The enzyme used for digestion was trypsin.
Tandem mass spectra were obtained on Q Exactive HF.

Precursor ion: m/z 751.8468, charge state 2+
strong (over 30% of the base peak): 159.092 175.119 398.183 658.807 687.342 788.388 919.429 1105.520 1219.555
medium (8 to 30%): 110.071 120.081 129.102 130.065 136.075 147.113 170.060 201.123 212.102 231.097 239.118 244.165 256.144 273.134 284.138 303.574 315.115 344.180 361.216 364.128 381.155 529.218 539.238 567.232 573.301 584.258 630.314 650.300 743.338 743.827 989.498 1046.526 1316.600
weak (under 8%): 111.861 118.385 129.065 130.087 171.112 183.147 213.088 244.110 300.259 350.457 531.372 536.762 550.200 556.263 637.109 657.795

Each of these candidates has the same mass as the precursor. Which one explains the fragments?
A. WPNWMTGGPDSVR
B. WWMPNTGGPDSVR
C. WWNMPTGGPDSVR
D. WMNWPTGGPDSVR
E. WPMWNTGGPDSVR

Answer: A
b and y ions with a match: 15 for A, 9 for B, 9 for C, 9 for D and 11 for E.

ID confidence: 0.99
Explained peaks: 159.092: imm W; 175.119: y1; 212.102: int(PN); 213.088: int(PD); 256.144: a2; 284.138: b2; 344.180: y7++; 361.216: y3; 381.155: b3-NH3; 398.183: b3; 556.263: y5-NH3; 567.232: b4-NH3; 573.301: y5; 584.258: b4; 630.314: y6; 650.300: y12-NH3++; 658.807: y12++; 687.342: y7; 743.338: precursor-NH3++; 788.388: y8; 919.429: y9; 1105.520: y10; 1219.555: y11; 1316.600: y12